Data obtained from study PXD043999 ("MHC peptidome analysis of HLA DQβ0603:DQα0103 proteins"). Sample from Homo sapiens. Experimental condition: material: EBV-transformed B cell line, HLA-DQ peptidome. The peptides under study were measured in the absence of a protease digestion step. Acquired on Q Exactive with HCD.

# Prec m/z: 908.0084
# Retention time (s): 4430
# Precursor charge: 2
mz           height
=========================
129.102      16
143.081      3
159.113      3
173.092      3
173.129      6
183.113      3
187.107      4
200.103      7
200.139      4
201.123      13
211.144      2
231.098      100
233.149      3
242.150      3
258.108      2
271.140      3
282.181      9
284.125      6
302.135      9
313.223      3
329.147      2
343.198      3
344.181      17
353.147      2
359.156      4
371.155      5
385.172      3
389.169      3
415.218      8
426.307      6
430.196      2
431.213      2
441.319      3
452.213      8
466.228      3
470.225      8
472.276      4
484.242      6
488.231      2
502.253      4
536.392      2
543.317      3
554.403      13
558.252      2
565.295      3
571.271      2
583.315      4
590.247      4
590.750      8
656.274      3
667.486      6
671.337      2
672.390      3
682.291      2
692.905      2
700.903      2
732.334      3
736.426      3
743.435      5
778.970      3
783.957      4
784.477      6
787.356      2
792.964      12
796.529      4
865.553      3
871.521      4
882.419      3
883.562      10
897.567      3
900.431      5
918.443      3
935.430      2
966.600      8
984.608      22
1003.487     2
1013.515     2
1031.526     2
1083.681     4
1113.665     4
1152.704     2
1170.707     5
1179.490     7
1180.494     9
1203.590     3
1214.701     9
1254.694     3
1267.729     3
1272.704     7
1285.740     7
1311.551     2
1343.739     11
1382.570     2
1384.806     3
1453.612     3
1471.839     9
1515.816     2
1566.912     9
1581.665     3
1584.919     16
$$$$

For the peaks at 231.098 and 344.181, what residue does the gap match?
Peak-to-peak difference 113.083; matches leucine or isoleucine (L/I), residue mass 113.084.

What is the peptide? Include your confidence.
ISVDSVTSEIKLAKLPD
Estimated confidence: 0.95

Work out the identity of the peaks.
231.098,y2
344.181,y3
472.276,y4
543.317,y5
1214.701,y11
700.903,y13++
1515.816,y14
201.123,b2
415.218,b4
502.253,b5
918.443,b9
1031.526,b10
1272.704,b12
1343.739,b13
1471.839,b14
736.426,b14++
1584.919,b15
792.964,b15++
183.113,b2-H2O
282.181,b3-H2O
484.242,b5-H2O
583.315,b6-H2O
900.431,b9-H2O
1013.515,b10-H2O
1254.694,b12-H2O
1566.912,b15-H2O
783.957,b15-H2O++
173.129,a2
159.113,int. SV-CO
187.107,int. SV
200.139,int. AK
211.144,int. LP
284.125,int. SVD-H2O
302.135,int. SVD
313.223,int. KLA
389.169,int. SVDS
426.307,int. IKLA
431.213,int. TSEI
441.319,int. KLAK

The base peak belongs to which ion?
Peak m/z 231.098 -> y2: the last 2 residues (PD), charge 1+.